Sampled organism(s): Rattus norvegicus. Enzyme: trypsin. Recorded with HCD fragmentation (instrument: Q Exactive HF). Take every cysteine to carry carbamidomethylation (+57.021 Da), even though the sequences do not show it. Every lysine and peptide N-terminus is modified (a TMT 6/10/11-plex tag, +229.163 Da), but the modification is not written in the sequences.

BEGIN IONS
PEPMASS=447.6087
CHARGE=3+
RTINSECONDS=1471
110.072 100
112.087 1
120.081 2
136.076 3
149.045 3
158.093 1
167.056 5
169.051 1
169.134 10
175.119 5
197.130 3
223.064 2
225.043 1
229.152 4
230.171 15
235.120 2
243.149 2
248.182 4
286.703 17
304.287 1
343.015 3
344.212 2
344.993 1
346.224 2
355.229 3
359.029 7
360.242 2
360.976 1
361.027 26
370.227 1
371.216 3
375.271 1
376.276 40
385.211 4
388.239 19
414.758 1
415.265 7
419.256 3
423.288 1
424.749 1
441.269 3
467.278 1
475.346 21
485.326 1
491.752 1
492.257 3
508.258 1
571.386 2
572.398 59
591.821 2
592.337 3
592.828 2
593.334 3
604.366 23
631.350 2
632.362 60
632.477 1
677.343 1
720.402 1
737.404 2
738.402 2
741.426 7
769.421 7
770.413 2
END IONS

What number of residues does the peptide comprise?
The peptide has 8 residues.

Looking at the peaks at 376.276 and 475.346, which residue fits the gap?
The two peaks differ by 99.070; this matches valine (V), residue mass 99.068.

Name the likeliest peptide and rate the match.
GTPFHPVK
How sure: 0.99

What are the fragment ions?
110.072 immonium H, 120.081 immonium F, 169.134 internal PV-CO, 197.130 internal PV, 230.171 cleaved tag, 235.120 internal HP, 286.703 y3(2+), 355.229 y4(2+), 360.242 a2, 370.227 b2-H2O, 376.276 y1, 385.211 b5(2+), 388.239 b2, 467.278 b3-H2O, 475.346 y2, 572.398 y3, 604.366 a4, 632.362 b4, 741.426 a5, 769.421 b5

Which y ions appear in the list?
y1, y2, y3 and y4.